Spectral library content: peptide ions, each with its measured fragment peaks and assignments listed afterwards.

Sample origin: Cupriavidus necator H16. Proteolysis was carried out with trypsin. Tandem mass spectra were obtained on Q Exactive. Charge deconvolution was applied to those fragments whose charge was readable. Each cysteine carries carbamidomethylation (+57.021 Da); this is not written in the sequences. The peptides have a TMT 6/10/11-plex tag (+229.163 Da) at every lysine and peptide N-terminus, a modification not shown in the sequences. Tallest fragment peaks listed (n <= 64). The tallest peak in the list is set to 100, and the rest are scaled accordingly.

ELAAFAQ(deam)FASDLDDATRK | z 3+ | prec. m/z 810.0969
102.056 -> 9.8 <imm. E>
104.054 -> 11.6
110.072 -> 20.5
112.088 -> 8.3 <imm. R-NH3>
120.082 -> 73.9 <imm. F>
136.077 -> 14.1
158.093 -> 12.3
169.135 -> 7.2
173.151 -> 11.6
175.120 -> 52.2
186.154 -> 10.5
197.130 -> 10.7
201.088 -> 9.0 <internal AQ(deam)>
219.114 -> 9.2 <internal AF>
229.120 -> 7.9 <internal DL>
230.172 -> 100.0 <whole tag>
287.193 -> 9.6
289.135 -> 9.3
298.141 -> 7.9
302.152 -> 14.2
331.220 -> 18.1 <a1+>
359.215 -> 37.9 <b1+>
376.278 -> 49.7 <y1+>
388.241 -> 7.6
402.220 -> 7.9
445.264 -> 8.8
457.299 -> 8.2
472.299 -> 23.6 <b2+>
490.283 -> 56.4
507.319 -> 9.6
543.335 -> 41.1 <b3+>
614.374 -> 44.1 <b4+>
620.403 -> 8.9
672.389 -> 14.4
690.432 -> 19.2
704.466 -> 57.4 <y4+>
710.443 -> 20.4
761.443 -> 36.7 <b5+>
803.429 -> 15.4
816.526 -> 19.7
819.493 -> 48.9 <y5+>
823.529 -> 33.9
832.480 -> 26.9 <b6+>
902.497 -> 14.0
912.430 -> 11.8
930.512 -> 21.2
961.522 -> 29.9 <b7+>
1043.594 -> 10.4
1047.605 -> 42.1 <y7+>
1076.553 -> 9.6
1130.611 -> 24.4
1232.637 -> 8.4 <y9-NH3+>
1249.648 -> 9.0
1381.667 -> 8.1
1462.760 -> 16.5
1465.790 -> 62.0
1467.765 -> 8.2 <y11+>
1601.911 -> 18.5
1668.842 -> 9.9
1814.907 -> 9.4 <y14+>
1885.940 -> 7.7 <y15+>
2071.032 -> 11.2
2273.160 -> 50.3
2410.274 -> 12.7
Est. probability: 99%